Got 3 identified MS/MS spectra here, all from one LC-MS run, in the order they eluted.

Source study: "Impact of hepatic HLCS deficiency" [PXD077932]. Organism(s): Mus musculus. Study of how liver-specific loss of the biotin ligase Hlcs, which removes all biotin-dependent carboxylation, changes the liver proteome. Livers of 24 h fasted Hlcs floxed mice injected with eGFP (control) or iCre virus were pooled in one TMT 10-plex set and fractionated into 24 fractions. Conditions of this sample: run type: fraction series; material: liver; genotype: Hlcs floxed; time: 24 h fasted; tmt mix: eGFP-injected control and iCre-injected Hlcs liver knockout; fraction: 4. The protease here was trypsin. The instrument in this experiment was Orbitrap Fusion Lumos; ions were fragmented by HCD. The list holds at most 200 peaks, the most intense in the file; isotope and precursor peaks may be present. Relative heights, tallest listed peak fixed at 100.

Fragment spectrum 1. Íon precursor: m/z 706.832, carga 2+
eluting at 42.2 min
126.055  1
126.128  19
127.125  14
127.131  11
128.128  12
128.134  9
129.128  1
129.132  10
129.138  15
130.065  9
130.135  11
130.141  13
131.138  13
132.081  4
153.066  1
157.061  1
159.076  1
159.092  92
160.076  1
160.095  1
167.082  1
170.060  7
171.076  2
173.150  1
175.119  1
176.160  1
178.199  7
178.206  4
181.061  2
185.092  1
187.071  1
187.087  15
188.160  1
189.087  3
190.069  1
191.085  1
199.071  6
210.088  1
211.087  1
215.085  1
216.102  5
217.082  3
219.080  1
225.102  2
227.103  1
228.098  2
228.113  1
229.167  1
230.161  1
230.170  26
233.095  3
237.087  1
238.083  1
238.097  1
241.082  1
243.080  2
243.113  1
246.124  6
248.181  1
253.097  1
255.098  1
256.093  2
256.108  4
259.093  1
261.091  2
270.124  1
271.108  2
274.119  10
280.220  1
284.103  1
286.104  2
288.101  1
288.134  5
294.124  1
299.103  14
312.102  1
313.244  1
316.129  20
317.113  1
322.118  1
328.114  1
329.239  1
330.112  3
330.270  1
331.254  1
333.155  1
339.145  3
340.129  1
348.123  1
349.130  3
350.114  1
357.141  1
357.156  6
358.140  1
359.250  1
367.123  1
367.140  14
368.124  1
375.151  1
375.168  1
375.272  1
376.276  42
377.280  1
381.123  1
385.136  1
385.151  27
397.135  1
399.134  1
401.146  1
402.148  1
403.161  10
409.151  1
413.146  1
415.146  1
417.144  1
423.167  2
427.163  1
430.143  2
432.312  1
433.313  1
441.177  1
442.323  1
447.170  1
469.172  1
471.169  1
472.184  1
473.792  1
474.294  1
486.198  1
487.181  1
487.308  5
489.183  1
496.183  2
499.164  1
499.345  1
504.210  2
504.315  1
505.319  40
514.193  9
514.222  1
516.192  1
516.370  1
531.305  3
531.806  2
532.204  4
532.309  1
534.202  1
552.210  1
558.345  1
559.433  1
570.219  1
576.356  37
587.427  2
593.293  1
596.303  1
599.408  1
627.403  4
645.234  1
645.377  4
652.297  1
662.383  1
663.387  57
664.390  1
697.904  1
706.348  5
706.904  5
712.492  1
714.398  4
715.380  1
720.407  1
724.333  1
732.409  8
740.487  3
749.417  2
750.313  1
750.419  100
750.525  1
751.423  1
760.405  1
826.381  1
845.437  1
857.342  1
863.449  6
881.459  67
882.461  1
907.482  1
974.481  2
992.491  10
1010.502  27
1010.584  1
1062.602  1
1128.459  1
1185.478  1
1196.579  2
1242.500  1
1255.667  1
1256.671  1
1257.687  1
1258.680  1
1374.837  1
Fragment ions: 376.276 is y1 | 505.319 is y2 | 576.356 is y3 | 663.387 is y4 | 750.419 is y5 | 881.459 is y6 | 1010.502 is y7 | 1196.579 is y8 | 217.082 is b2 | 403.161 is b3 | 532.204 is b4 | 359.250 is y1-17 | 487.308 is y2-18 | 558.345 is y3-18 | 645.377 is y4-18 | 732.409 is y5-18 | 863.449 is y6-18 | 992.491 is y7-18 | 199.071 is b2-18 | 385.151 is b3-18 | 514.193 is b4-18 | 645.234 is b5-18 | 189.087 is a2 | 375.168 is a3 | 504.210 is a4 | 159.076 is internal SA | 191.085 is internal MS-28 | 219.080 is internal MS | 233.095 is internal EM-28 | 243.080 is internal EM-18 | 246.124 is internal SW-28 | 256.108 is internal SW-18 | 261.091 is internal EM | 274.119 is internal SW | 288.134 is internal WE-28 | 316.129 is internal WE | 330.112 is internal EMS-18 | 348.123 is internal EMS | 375.151 is internal SSAE | 447.170 is internal WEM | 534.202 is internal SWEM | 159.092 is immonium W | 230.170 is whole tag | 126.128 is tag reporter | 127.125 is tag reporter | 127.131 is tag reporter | 128.128 is tag reporter | 128.134 is tag reporter | 129.128 is tag reporter | 129.132 is tag reporter | 129.138 is tag reporter | 130.135 is tag reporter | 130.141 is tag reporter | 131.138 is tag reporter | 160.095 is immonium W iso1 | 377.280 is y1 iso1 | 664.390 is y4 iso1 | 751.423 is y5 iso1 | 882.461 is y6 iso1
First choice: ESWEMSSAEK(tmt) [99%]
Mods: a TMT 6/10/11-plex tag on K10; Formula: C57[13C]4H94N13[15N]O22S

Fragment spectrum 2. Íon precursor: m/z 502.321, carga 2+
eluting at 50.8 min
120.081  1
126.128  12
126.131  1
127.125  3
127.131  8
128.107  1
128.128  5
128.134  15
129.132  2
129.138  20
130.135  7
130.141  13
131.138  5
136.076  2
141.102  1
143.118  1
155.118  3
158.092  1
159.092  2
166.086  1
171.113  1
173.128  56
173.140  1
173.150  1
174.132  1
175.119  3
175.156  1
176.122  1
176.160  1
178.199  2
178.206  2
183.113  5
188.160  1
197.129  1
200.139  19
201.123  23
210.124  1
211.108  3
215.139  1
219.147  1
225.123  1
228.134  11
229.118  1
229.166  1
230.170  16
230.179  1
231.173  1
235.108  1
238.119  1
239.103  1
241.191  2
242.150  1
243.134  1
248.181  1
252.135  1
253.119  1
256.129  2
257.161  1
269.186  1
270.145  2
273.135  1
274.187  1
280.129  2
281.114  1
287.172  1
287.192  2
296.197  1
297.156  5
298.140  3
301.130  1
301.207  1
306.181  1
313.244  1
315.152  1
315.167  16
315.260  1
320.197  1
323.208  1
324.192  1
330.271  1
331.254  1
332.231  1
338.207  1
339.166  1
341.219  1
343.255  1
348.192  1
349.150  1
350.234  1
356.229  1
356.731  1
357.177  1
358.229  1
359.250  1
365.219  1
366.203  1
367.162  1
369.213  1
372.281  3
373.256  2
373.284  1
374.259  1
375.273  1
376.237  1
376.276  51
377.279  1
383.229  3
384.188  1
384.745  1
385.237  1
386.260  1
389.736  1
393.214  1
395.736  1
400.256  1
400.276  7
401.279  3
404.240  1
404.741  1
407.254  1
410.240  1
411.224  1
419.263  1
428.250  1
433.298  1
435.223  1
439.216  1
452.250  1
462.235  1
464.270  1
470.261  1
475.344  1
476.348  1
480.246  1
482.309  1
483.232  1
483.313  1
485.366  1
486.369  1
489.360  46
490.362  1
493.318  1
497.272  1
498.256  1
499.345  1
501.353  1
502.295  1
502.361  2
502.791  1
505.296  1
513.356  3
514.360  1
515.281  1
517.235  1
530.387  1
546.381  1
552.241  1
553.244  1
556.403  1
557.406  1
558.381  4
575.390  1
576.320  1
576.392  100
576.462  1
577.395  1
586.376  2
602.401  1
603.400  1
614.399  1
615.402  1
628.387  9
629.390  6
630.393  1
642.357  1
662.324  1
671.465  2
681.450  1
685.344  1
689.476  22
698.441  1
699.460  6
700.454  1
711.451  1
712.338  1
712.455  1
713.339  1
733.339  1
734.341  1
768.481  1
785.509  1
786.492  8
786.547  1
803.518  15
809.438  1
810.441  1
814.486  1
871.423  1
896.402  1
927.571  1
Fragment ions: 376.276 is y1 | 489.360 is y2 | 576.392 is y3 | 689.476 is y4 | 803.518 is y5 | 201.123 is b2 | 315.167 is b3 | 428.250 is b4 | 515.281 is b5 | 359.250 is y1-17 | 558.381 is y3-18 | 671.465 is y4-18 | 785.509 is y5-18 | 786.492 is y5-17 | 183.113 is b2-18 | 297.156 is b3-18 | 298.140 is b3-17 | 410.240 is b4-18 | 411.224 is b4-17 | 497.272 is b5-18 | 498.256 is b5-17 | 173.128 is a2 | 287.172 is a3 | 400.256 is a4 | 493.318 is prec-18^2 | 200.139 is internal LN-28 | 228.134 is internal LN | 341.219 is internal LNL | 230.170 is whole tag | 126.128 is tag reporter | 126.131 is tag reporter | 127.125 is tag reporter | 127.131 is tag reporter | 128.128 is tag reporter | 128.134 is tag reporter | 129.132 is tag reporter | 129.138 is tag reporter | 130.135 is tag reporter | 130.141 is tag reporter | 131.138 is tag reporter | 174.132 is a2 iso1 | 231.173 is whole tag iso1 | 377.279 is y1 iso1 | 490.362 is y2 iso1 | 577.395 is y3 iso1
First choice: SLNLSLK(tmt) [98%]
Mods: a TMT 6/10/11-plex tag on K7; Formula: C42[13C]4H83N10[15N]O13

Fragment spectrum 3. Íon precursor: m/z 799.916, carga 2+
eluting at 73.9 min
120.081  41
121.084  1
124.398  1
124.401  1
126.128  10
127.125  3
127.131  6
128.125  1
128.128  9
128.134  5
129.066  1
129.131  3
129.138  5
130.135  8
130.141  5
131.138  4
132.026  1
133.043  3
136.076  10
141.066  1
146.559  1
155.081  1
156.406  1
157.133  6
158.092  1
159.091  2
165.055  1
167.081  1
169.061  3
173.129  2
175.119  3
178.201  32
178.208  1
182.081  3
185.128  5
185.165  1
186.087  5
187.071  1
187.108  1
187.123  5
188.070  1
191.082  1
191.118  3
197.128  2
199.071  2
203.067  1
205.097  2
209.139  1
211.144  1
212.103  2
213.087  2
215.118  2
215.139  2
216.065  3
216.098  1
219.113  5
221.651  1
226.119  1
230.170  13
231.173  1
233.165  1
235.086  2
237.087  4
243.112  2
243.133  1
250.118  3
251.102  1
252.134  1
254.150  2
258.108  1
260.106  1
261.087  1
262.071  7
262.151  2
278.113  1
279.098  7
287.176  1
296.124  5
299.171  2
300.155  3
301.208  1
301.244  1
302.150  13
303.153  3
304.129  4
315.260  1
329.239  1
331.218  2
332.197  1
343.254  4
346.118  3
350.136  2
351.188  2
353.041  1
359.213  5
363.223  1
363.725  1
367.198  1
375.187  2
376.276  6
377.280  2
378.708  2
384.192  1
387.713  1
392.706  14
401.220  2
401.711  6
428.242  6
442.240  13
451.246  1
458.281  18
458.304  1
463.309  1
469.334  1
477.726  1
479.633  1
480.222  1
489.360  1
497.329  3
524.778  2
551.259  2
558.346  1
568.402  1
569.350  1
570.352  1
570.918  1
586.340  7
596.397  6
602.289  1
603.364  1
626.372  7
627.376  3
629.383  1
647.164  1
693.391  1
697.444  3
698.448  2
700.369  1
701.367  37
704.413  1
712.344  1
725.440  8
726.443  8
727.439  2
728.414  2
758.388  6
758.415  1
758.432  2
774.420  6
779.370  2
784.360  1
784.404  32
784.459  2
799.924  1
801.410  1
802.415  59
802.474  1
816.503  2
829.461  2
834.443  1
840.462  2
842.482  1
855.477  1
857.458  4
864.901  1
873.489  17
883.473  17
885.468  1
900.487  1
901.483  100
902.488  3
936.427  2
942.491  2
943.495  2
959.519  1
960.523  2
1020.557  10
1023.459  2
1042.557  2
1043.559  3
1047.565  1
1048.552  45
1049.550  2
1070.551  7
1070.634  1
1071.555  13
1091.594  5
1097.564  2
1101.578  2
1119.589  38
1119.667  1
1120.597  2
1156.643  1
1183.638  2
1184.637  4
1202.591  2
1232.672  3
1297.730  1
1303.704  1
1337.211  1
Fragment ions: 182.081 is y1 | 296.124 is y2 | 343.254 is b1 | 458.281 is b2 | 586.340 is b3 | 701.367 is b4 | 802.415 is b5 | 901.483 is b6 | 1048.552 is b7 | 1119.589 is b8 | 1232.672 is b9 | 1303.704 is b10 | 278.113 is y2-18 | 279.098 is y2-17 | 350.136 is y3-17 | 784.404 is b5-18 | 883.473 is b6-18 | 1101.578 is b8-18 | 315.260 is a1 | 558.346 is a3 | 774.420 is a5 | 873.489 is a6 | 1020.557 is a7 | 1091.594 is a8 | 157.133 is internal AL-28 | 158.092 is internal AN-28 | 185.128 is internal AL | 186.087 is internal AN | 191.118 is internal FA-28 | 219.113 is internal FA | 299.171 is internal LAN | 332.197 is internal FAL | 120.081 is immonium F | 136.076 is immonium Y | 230.170 is whole tag | 126.128 is tag reporter | 127.125 is tag reporter | 127.131 is tag reporter | 128.125 is tag reporter | 128.128 is tag reporter | 128.134 is tag reporter | 129.131 is tag reporter | 129.138 is tag reporter | 130.135 is tag reporter | 130.141 is tag reporter | 131.138 is tag reporter | 121.084 is immonium F iso1 | 231.173 is whole tag iso1 | 902.488 is b6 iso1 | 1049.550 is b7 iso1 | 1120.597 is b8 iso1
First choice: (tmt)-LDQDTVFALANY [99%]
Mods: a TMT 6/10/11-plex tag on the N-terminus; Formula: C70[13C]4H112N15[15N]O23; Cleavage: one end was not made by the enzyme